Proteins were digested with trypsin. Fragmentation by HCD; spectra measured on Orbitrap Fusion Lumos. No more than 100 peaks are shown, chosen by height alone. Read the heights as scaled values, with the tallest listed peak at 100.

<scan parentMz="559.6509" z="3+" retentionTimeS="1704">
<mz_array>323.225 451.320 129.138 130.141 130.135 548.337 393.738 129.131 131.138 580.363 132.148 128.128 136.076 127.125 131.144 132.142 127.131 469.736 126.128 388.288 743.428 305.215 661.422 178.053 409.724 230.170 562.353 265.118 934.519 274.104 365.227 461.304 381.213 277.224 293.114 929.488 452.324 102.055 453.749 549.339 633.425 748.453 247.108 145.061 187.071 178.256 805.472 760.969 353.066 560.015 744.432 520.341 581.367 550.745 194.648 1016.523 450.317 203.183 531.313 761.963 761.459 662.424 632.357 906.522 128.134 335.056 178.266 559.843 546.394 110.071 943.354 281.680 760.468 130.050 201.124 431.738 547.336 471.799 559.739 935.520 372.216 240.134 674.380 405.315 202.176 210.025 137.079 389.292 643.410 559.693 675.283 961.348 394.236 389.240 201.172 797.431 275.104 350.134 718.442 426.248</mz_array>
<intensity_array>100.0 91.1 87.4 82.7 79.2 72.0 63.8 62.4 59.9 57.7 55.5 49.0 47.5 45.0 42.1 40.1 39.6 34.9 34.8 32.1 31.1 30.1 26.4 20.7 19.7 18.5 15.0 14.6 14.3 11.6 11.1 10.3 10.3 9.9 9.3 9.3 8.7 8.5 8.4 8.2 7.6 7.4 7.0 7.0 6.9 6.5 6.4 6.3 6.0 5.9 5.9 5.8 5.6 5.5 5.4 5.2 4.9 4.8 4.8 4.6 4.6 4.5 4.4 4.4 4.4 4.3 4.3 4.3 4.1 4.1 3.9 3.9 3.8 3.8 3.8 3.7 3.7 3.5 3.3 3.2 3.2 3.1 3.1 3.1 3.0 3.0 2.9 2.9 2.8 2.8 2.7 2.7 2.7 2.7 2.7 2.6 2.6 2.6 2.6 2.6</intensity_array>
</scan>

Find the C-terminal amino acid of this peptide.
Residue: lysine (K).

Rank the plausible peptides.
  DK(+304.21)LSGEYEK(+304.21) | 99%

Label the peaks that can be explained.
102.055 → imm(E)
126.128 → reporter
127.125 → reporter
127.131 → reporter
128.128 → reporter
128.134 → reporter
129.131 → reporter
129.138 → reporter
130.135 → reporter
130.141 → reporter
131.138 → reporter
131.144 → reporter
132.142 → reporter
132.148 → reporter
136.076 → imm(Y)
137.079 → imm(Y) M+1
145.061 → internal-SG
187.071 → internal-GE
201.124 → internal-LS
265.118 → internal-EY-CO
274.104 → internal-SGE
275.104 → internal-EY-H2O
281.680 → y2-H2O++
293.114 → internal-EY
305.215 → intact tag
350.134 → internal-GEY
372.216 → y3++
451.320 → y1
452.324 → y1 M+1
520.341 → a2
531.313 → b2-NH3
546.394 → internal-K(+304.21)L
548.337 → b2
549.339 → b2 M+1
562.353 → y2-H2O
580.363 → y2
581.367 → y2 M+1
633.425 → a3
643.410 → b3-H2O
661.422 → b3
662.424 → b3 M+1
743.428 → y3
744.432 → y3 M+1
748.453 → b4
805.472 → b5
906.522 → a6
929.488 → y5
934.519 → b6
935.520 → b6 M+1
1016.523 → y6

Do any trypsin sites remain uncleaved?
1: after K2.

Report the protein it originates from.
Heat shock 70 kDa protein 4 (Hspa4, Q61316), residues 631 to 639.